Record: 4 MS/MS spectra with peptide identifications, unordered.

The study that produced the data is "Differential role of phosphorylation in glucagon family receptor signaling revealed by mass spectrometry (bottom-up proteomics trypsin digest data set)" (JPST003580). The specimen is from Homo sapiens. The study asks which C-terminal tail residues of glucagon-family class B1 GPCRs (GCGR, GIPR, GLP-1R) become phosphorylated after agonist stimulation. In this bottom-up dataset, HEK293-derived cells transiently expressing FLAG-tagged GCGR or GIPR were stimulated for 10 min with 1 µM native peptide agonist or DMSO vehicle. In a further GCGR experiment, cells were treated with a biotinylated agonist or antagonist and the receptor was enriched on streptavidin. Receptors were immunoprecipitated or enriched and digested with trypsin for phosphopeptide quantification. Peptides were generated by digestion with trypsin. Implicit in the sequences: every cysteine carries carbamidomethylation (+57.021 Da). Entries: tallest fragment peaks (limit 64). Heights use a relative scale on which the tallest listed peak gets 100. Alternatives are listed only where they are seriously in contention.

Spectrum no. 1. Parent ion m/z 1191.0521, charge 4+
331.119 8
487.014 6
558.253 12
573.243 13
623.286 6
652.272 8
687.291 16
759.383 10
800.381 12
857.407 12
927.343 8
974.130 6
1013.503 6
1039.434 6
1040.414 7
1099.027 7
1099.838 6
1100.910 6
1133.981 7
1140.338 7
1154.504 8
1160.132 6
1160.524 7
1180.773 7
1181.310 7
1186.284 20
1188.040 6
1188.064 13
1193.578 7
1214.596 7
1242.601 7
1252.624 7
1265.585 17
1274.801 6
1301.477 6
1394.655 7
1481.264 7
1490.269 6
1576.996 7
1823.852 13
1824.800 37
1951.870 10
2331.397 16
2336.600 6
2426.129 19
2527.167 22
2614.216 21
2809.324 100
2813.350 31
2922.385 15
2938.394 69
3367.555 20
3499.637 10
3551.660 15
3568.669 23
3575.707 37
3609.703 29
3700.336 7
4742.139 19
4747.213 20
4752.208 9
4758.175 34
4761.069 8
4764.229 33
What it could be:
#1 LCDYVCDLLLEESNVQPVSTPVTVCGDIHGQFYDLCELFR - fairly high, 90%
Peak identities:
331.119 8 none
487.014 6 none
558.253 12 y8(2+)
573.243 13 none
623.286 6 y9-17(2+)
652.272 8 none
687.291 16 none
759.383 10 none
800.381 12 none
857.407 12 none
927.343 8 none
974.130 6 none
1013.503 6 none
1039.434 6 b8
1040.414 7 none
1099.027 7 none
1099.838 6 none
1100.910 6 none
1133.981 7 none
1140.338 7 none
1154.504 8 none
1160.132 6 none
1160.524 7 none
1180.773 7 none
1181.310 7 none
1186.284 20 none
1188.040 6 none
1188.064 13 none
1193.578 7 none
1214.596 7 none
1242.601 7 none
1252.624 7 none
1265.585 17 b10
1274.801 6 none
1301.477 6 none
1394.655 7 b11
1481.264 7 none
1490.269 6 none
1576.996 7 none
1823.852 13 b15
1824.800 37 none
1951.870 10 b16
2331.397 16 none
2336.600 6 none
2426.129 19 y20
2527.167 22 y21
2614.216 21 y22
2809.324 100 none
2813.350 31 none
2922.385 15 none
2938.394 69 y25
3367.555 20 y29
3499.637 10 b31
3551.660 15 none
3568.669 23 none
3575.707 37 none
3609.703 29 y31
3700.336 7 none
4742.139 19 none
4747.213 20 none
4752.208 9 none
4758.175 34 none
4761.069 8 none
4764.229 33 none

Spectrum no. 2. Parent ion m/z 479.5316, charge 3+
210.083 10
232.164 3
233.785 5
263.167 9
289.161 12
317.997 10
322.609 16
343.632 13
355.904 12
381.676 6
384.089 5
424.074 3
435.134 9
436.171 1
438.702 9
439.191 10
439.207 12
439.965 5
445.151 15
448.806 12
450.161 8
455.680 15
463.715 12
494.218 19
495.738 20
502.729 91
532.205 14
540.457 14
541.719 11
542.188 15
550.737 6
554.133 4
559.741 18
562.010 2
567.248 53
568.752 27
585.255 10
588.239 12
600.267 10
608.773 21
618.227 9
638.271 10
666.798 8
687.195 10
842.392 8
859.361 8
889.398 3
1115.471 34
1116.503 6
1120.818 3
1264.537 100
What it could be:
#1 GDMEQNDSDNRR - fairly high, 90%
Peak identities:
210.083 10 none
232.164 3 none
233.785 5 none
263.167 9 none
289.161 12 none
317.997 10 none
322.609 16 none
343.632 13 none
355.904 12 none
381.676 6 y6(2+)
384.089 5 none
424.074 3 none
435.134 9 none
436.171 1 none
438.702 9 y7(2+)
439.191 10 none
439.207 12 none
439.965 5 none
445.151 15 none
448.806 12 none
450.161 8 none
455.680 15 none
463.715 12 none
494.218 19 y8-17(2+)
495.738 20 none
502.729 91 y8(2+)
532.205 14 none
540.457 14 none
541.719 11 none
542.188 15 none
550.737 6 none
554.133 4 none
559.741 18 none
562.010 2 none
567.248 53 y9(2+)
568.752 27 none
585.255 10 none
588.239 12 none
600.267 10 none
608.773 21 none
618.227 9 none
638.271 10 none
666.798 8 none
687.195 10 none
842.392 8 none
859.361 8 y7-17
889.398 3 none
1115.471 34 y9-18
1116.503 6 none
1120.818 3 none
1264.537 100 y10

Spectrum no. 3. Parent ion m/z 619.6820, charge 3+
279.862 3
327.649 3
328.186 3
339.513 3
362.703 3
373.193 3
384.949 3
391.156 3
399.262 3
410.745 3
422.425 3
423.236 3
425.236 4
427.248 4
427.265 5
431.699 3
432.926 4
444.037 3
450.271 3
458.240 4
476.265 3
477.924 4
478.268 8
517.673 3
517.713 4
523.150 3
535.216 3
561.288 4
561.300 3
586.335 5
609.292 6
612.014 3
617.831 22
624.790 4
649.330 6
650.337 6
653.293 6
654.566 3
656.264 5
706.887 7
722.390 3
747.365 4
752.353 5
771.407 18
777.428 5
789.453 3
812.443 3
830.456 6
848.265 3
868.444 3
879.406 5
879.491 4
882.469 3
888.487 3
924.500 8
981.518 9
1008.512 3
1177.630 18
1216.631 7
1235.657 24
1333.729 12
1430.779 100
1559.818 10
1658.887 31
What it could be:
#1 VVVEPVGPVGFKPETFR - high, 99%
Peak identities:
279.862 3 none
327.649 3 none
328.186 3 int(VVE)
339.513 3 none
362.703 3 none
373.193 3 none
384.949 3 none
391.156 3 none
399.262 3 a4
410.745 3 none
422.425 3 none
423.236 3 y3
425.236 4 none
427.248 4 b4
427.265 5 none
431.699 3 none
432.926 4 none
444.037 3 none
450.271 3 int(PVGPV)
458.240 4 none
476.265 3 none
477.924 4 none
478.268 8 none
517.673 3 none
517.713 4 none
523.150 3 none
535.216 3 none
561.288 4 none
561.300 3 none
586.335 5 none
609.292 6 none
612.014 3 none
617.831 22 y11(2+)
624.790 4 none
649.330 6 y5
650.337 6 none
653.293 6 none
654.566 3 none
656.264 5 none
706.887 7 y13-18(2+)
722.390 3 none
747.365 4 none
752.353 5 none
771.407 18 y14-18(2+)
777.428 5 y6
789.453 3 none
812.443 3 none
830.456 6 none
848.265 3 none
868.444 3 none
879.406 5 none
879.491 4 y16(2+)
882.469 3 none
888.487 3 none
924.500 8 y7
981.518 9 y8
1008.512 3 none
1177.630 18 y10
1216.631 7 y11-18
1235.657 24 none
1333.729 12 y12
1430.779 100 y13
1559.818 10 y14
1658.887 31 y15

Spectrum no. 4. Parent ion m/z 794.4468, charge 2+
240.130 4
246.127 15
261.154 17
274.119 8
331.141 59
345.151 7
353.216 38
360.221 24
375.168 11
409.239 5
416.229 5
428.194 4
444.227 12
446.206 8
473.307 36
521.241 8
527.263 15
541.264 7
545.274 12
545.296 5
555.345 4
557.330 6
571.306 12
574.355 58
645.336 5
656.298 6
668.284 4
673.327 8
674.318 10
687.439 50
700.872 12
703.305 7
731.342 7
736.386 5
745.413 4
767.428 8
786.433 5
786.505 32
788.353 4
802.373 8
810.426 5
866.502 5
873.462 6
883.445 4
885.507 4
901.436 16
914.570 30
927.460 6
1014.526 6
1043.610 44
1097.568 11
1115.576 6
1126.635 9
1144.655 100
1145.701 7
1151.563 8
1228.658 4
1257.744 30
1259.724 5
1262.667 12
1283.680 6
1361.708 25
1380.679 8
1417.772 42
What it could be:
#1 VACITEQVLTLVNK - high, 99%
Peak identities:
240.130 4 none
246.127 15 int(CI-28)
261.154 17 y2
274.119 8 int(CI)
331.141 59 b3
345.151 7 none
353.216 38 none
360.221 24 y3
375.168 11 int(CIT)
409.239 5 none
416.229 5 a4
428.194 4 none
444.227 12 b4
446.206 8 int(ACIT)
473.307 36 y4
521.241 8 none
527.263 15 b5-18
541.264 7 none
545.274 12 b5
545.296 5 none
555.345 4 none
557.330 6 y5-17
571.306 12 none
574.355 58 y5
645.336 5 none
656.298 6 b6-18
668.284 4 none
673.327 8 none
674.318 10 b6
687.439 50 y6
700.872 12 y12-17(2+)
703.305 7 none
731.342 7 none
736.386 5 y13-17(2+)
745.413 4 none
767.428 8 none
786.433 5 none
786.505 32 y7
788.353 4 none
802.373 8 b7
810.426 5 none
866.502 5 none
873.462 6 none
883.445 4 none
885.507 4 none
901.436 16 b8
914.570 30 y8
927.460 6 none
1014.526 6 b9
1043.610 44 y9
1097.568 11 b10-18
1115.576 6 b10
1126.635 9 y10-18
1144.655 100 y10
1145.701 7 none
1151.563 8 none
1228.658 4 b11
1257.744 30 y11
1259.724 5 none
1262.667 12 none
1283.680 6 none
1361.708 25 none
1380.679 8 none
1417.772 42 y12